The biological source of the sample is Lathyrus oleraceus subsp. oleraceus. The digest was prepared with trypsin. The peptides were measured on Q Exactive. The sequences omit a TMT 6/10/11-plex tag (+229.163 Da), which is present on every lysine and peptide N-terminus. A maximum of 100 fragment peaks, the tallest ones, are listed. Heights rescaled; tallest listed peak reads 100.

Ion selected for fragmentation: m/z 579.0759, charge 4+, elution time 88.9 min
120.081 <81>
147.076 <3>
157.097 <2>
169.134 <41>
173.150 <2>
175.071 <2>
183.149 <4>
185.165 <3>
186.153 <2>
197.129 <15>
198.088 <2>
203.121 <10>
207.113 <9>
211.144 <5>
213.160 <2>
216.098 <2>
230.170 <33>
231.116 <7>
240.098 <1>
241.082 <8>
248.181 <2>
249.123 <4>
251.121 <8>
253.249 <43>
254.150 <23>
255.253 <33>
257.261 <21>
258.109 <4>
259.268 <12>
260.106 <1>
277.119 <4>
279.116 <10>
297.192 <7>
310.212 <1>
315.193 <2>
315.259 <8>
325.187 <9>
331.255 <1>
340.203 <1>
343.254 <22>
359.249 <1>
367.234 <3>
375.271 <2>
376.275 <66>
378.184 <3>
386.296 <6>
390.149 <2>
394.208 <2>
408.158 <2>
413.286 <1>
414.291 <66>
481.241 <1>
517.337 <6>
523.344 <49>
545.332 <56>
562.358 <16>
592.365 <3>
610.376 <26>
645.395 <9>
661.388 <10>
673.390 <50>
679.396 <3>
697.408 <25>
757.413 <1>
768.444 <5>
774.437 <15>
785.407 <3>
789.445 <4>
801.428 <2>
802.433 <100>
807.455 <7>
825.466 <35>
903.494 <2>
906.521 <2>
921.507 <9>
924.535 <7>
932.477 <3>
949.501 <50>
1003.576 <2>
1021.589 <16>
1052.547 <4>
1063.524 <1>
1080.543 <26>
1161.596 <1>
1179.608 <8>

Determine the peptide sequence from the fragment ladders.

For precursor m/z 579.0759 and charge 4+: neutral mass 2312.274 Da.

We read the y series from the C-terminus, starting from water plus a proton (19.018):
y1 376.275: +357.257 = K(+229.16)
y2 523.344: +147.069 = F
y3 610.376: +87.032 = S
y4 697.408: +87.032 = S
y5 768.444: +71.036 = A
y6 825.466: +57.022 = G
y7 924.535: +99.069 = V
y8 1021.589: +97.054 = P
What is left from the last y ion to MH+: 1291.69 = an unread stretch

b ions in order from the N-terminus, measured from a proton (1.007):
b1 343.254: +342.247 = L/I with the terminal +229.16
b2 414.291: +71.037 = A
b3 545.332: +131.041 = M
b4 673.390: +128.058 = Q
b5 802.433: +129.043 = E
b6 949.501: +147.068 = F
b7 1080.543: +131.042 = M
b8 1179.608: +99.065 = V

From b 1179.608, y 1021.589 and the neutral mass: 113.09 = L/I

The matched peptide reads LAMQEFMVLPVGASSFK and has a calculated mass of 2312.268 Da. Caveat: nothing in these steps tells L from I.

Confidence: confident
Annotated peaks: b5 at 802.43; immonium F at 120.08; y1 at 376.28; b2 at 414.29; b3 at 545.33; b6 at 949.50; b4 at 673.39; y2 at 523.34; internal-PV-CO at 169.13; y6 at 825.47; whole tag at 230.17; b7 at 1080.54; y3 at 610.38; y4 at 697.41; internal-PVG at 254.15; b1 at 343.25; y8 at 1021.59; a5 at 774.44; internal-PV at 197.13; internal-MV-CO at 203.12; internal-FM at 279.12; internal-PVGA at 325.19; a6 at 921.51; a4 at 645.40; b8 at 1179.61; a1 at 315.26; internal-FM-CO at 251.12; internal-MV at 231.12; y6-H2O at 807.46; y7 at 924.54; a3 at 517.34; a2 at 386.30; internal-LP at 211.14; y5 at 768.44; internal-QE at 258.11; internal-LP-CO at 183.15; internal-EF at 277.12; internal-EF-CO at 249.12; a7 at 1052.55; b6-NH3 at 932.48; y3-H2O at 592.37; b5-NH3 at 785.41; internal-FMV at 378.18; y4-H2O at 679.40; internal-SS-CO at 147.08; internal-VL-CO at 185.17; internal-LPVG at 367.23; y8-H2O at 1003.58; internal-GAS-H2O at 198.09; y7-H2O at 906.52; internal-SS at 175.07; internal-EFM-H2O at 390.15; internal-GAS at 216.10; internal-EFM at 408.16; internal-VG at 157.10; internal-VL at 213.16; y1-NH3 at 359.25; b7-NH3 at 1063.52; y4-H2O^2 at 340.20; internal-VLP at 310.21; internal-MQ at 260.11; b8-H2O at 1161.60; internal-QE-H2O at 240.10